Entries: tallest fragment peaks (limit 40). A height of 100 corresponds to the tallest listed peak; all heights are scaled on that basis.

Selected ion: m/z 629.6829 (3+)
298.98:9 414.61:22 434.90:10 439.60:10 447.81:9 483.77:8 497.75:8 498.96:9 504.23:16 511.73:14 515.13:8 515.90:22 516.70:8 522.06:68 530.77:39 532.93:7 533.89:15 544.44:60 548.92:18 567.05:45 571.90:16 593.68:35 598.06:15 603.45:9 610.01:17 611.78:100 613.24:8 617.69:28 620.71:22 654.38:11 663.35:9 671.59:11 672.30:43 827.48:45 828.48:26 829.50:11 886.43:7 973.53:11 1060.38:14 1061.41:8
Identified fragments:
y3: 544.44
y6: 827.48
b8: 886.43
b9: 973.53
b10 2+: 530.77
b13 2+: 672.30
b5-NH3: 654.38
b8-H2O 2+: 434.90
b10-H2O 2+: 522.06
b13-H2O 2+: 663.35
y6 isotope: 828.48
Call: K[TMT6plex]GAANASGSSPDAPAK[TMT6plex] (75%) or [TMT6plex]-KGAANASGSSPDAPAK[TMT6plex] (10%)
Protein match: Triple functional domain protein (TRIO, O75962) | Position in protein: 2420-2435 | Protein's organism: Homo sapiens | Precursor neutral mass: 1886.027 Da

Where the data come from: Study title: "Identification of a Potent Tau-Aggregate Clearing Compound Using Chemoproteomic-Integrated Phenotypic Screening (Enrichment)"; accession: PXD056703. Sample from Homo sapiens. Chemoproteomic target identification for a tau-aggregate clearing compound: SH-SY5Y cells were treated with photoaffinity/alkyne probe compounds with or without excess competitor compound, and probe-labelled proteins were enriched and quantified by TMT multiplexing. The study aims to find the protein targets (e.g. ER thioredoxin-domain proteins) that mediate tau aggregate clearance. Recorded for this sample: strain: SH-SY5Y; material: cell lysate; extract: streptavidin enrichment of probe-labelled proteins. Digestion of the proteins employed trypsin. Acquisition: CID on Orbitrap Fusion Lumos. Fragments were measured at unit resolution, so match them within 0.5 m/z.